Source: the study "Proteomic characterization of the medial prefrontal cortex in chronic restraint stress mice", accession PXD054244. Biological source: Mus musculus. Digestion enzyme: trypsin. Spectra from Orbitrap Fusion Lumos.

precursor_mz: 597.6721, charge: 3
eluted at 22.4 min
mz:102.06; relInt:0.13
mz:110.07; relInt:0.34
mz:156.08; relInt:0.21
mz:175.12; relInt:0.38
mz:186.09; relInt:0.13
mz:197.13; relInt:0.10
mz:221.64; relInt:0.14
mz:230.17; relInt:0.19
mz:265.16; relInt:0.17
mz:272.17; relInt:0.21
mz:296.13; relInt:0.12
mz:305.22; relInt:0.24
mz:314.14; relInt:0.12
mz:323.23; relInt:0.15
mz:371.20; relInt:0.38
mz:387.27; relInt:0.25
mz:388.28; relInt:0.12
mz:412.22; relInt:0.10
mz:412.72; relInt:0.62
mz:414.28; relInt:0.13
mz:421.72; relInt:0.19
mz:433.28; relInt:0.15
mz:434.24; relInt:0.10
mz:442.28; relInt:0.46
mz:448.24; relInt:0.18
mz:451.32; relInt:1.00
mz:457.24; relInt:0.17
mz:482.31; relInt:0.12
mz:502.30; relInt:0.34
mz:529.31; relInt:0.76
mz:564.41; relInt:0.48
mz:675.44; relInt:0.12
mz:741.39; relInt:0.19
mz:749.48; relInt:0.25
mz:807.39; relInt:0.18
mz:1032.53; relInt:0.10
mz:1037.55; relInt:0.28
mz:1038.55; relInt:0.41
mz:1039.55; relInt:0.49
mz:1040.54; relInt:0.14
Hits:
* [TMTpro]-HSPDTAEGQLK[TMTpro] - 0.99
Modified residues: a TMTpro tag on the N-terminus and a TMTpro tag on K11
Formula: C65[13C]14H129N17[15N]4O25
Monoisotopic mass: 1789.9820 Da
Precursor error: +7.0 ppm
Bonds covered: 8 of 10
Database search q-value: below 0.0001
Protein's organism: Mus musculus
Order not fixed by the main ion series: P3-D4, G8-Q9
Labelled peaks:
  451.32 y1
  529.31 b2
  412.72 b5-H2O^2+
  564.41 y2
  442.28 b1
  371.20 b4^2+
  110.07 H immonium
  749.48 y4
  305.22 tag ion
  421.72 b5^2+
  741.39 b4
  448.24 b6-H2O^2+
  457.24 b6^2+
  265.16 b2^2+
  221.64 b1^2+
  414.28 a1
  186.09 int(GQ)
  102.06 E immonium
  296.13 int(PDT-H2O)
  314.14 int(PDT)
  675.44 y3-NH3